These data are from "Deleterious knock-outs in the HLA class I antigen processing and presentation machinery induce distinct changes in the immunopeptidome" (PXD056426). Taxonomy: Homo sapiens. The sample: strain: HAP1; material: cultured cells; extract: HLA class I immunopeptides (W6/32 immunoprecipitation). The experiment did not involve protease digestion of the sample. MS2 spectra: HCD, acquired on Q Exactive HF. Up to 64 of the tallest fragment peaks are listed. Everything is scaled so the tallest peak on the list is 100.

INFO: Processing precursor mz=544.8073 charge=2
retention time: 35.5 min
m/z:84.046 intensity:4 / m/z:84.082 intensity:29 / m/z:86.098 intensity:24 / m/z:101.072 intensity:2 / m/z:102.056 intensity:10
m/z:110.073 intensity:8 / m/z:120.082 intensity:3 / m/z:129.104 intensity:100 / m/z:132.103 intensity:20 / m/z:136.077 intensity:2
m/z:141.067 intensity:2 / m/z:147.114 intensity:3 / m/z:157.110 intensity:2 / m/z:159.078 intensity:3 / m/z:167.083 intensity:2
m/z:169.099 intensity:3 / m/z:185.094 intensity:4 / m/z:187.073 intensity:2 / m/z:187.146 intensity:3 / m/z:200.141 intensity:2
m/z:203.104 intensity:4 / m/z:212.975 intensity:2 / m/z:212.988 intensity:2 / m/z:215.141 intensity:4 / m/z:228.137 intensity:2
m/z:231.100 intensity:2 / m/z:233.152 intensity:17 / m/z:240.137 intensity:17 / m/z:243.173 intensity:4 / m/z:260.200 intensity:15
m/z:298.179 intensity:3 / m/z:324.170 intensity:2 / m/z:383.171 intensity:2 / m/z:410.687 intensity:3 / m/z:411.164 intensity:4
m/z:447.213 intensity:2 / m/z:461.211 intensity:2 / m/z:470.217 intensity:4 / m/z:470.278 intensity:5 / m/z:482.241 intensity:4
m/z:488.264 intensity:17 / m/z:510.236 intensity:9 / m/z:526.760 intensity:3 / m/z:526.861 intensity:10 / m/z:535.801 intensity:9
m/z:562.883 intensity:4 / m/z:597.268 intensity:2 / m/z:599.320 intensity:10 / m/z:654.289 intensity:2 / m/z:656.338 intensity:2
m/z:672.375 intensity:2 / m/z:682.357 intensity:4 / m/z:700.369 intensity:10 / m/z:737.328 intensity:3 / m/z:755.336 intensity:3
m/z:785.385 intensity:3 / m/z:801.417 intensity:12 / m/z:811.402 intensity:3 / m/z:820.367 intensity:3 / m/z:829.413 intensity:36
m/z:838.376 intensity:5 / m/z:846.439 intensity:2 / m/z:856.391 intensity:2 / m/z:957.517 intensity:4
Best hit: RLAEETEKL - 99%
Modifications: none
Elemental formula: C46H81N13O17
Backbone bonds with an ion: 5 of 8
Protein: Kinesin-like protein KIF15 (KIF15, Q9NS87)
Assigned peaks: b(7) at 829.413, Imm-K-NH3 at 84.082, Imm-L/I at 86.098, y(1) at 132.103, y(2) at 260.200, a(7) at 801.417, b(5) at 599.320, Imm-E at 102.056, b(6) at 700.369, precursor-H2O 2+ at 535.801, b(4) at 470.278, b(6)-H2O at 682.357, b(8) at 957.517, Imm-E-H2O at 84.046, y(2)-NH3 at 243.173, b(7)-H2O at 811.402, a(6) at 672.375
Further peaks fit a co-eluting peptide: GESHVSGTTTL (2+, m/z 544.77): b(2) at 187.073, y(2) at 233.152, b(4) at 411.164, b(5) at 510.236, b(6) at 597.268, b(7) at 654.289, b(8) at 755.336, b(9) at 856.391